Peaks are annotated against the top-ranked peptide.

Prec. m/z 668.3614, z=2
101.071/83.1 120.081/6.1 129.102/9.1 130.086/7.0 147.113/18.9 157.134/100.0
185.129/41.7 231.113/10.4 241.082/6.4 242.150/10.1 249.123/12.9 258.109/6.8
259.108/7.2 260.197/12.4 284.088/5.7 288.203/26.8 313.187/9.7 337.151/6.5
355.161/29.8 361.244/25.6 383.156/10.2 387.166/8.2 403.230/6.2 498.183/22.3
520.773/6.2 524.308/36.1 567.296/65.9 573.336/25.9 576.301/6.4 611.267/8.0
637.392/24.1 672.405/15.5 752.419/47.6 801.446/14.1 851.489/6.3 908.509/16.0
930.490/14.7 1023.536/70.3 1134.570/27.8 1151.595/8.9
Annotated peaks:
  101.071 immonium Q
  129.102 y(1)-H2O
  130.086 y(1)-NH3
  147.113 y(1)
  157.134 a(2)
  185.129 b(2)
  242.150 int LQ
  260.197 y(2)
  313.187 b(3)
  361.244 y(3)
  524.308 y(4)
  567.296 y(10)-H2O 2+
  576.301 y(10) 2+
  637.392 y(5)
  752.419 y(6)
  851.489 y(7)
  908.509 y(8)
  1023.536 y(9)
  1134.570 y(10)-NH3
  1151.595 y(10)
Shortlist:
  ALQN(deam)GVDIYTLK | 99%
PTMs: deamidation on N4 | Theoretical neutral mass: 1334.7082 Da | Matched intensity: 72% | Protein's organism: Synechocystis sp. | Order not fixed by the main ion series: A1-L2

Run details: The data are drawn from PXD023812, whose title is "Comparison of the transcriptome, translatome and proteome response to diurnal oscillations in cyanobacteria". Taxonomy: Synechocystis sp. PCC 6803 substr. GT-I. Sample details: strain: PCC 6803 substrain GT-I; material: cells; medium: BG-11; setting: turbidostat photobioreactor, artificial day-night light regime, 7% CO2. Digestion: trypsin. The spectra come from Q Exactive HF, and fragmentation was by HCD.